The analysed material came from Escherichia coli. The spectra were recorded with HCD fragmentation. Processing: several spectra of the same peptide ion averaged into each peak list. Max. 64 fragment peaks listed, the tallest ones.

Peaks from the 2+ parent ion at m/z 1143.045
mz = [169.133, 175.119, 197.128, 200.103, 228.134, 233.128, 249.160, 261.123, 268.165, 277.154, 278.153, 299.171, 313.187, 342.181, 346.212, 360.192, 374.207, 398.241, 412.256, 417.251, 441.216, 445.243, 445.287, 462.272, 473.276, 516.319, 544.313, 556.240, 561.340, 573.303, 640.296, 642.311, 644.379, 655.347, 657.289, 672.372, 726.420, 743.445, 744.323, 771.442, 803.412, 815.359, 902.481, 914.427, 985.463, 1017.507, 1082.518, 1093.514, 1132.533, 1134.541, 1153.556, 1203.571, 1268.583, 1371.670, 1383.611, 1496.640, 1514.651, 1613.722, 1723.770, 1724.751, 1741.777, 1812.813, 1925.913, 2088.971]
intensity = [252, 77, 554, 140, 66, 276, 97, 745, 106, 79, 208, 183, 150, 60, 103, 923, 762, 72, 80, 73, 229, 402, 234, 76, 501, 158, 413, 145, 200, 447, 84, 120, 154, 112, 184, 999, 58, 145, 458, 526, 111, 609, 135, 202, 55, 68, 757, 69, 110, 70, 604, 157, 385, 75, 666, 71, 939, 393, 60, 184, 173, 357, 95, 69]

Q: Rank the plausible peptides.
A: VPYIAQVMN[Deamidated]DAPAVASTDYMK, probability 0.99

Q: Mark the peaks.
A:
- 169.133: a2+
- 197.128: b2+
- 200.103: internal-AQ
- 228.134: internal-QV
- 249.160: internal-YI-CO
- 261.123: y2-NH3+
- 268.165: internal-PAV
- 277.154: internal-YI
- 278.153: y2+
- 299.171: internal-AQV
- 313.187: internal-IAQ
- 342.181: b3-H2O+
- 360.192: b3+
- 374.207: internal-PYI
- 412.256: internal-IAQV
- 441.216: y3+
- 445.243: internal-PYIA
- 445.287: a4+
- 473.276: b4+
- 516.319: a5+
- 544.313: b5+
- 556.240: y4+
- 573.303: internal-PYIAQ
- 644.379: a6+
- 655.347: b6-NH3+
- 657.289: y5+
- 672.372: b6+
- 743.445: a7+
- 744.323: y6+
- 771.442: b7+
- 815.359: y7+
- 902.481: b8+
- 914.427: y8+
- 985.463: y9+
- 1017.507: b9+
- 1082.518: y10+
- 1093.514: y20++
- 1132.533: b10+
- 1134.541: parent-NH3++
- 1153.556: y11+
- 1203.571: b11+
- 1268.583: y12+
- 1371.670: b13+
- 1383.611: y13+
- 1496.640: y14-H2O+
- 1514.651: y14+
- 1613.722: y15+
- 1723.770: y16-H2O+
- 1724.751: y16-NH3+
- 1741.777: y16+
- 1812.813: y17+
- 1925.913: y18+
- 2088.971: y19+

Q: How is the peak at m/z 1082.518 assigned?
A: m/z 1082.518 is assigned as y10+, that is, the last 10 residues (PAVASTDYMK), charge 1+.

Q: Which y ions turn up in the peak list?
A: y2, y3, y4, y5, y6, y7, y8, y9, y10, y11, y12, y13, y14, y15, y16, y17, y18, y19 and y20.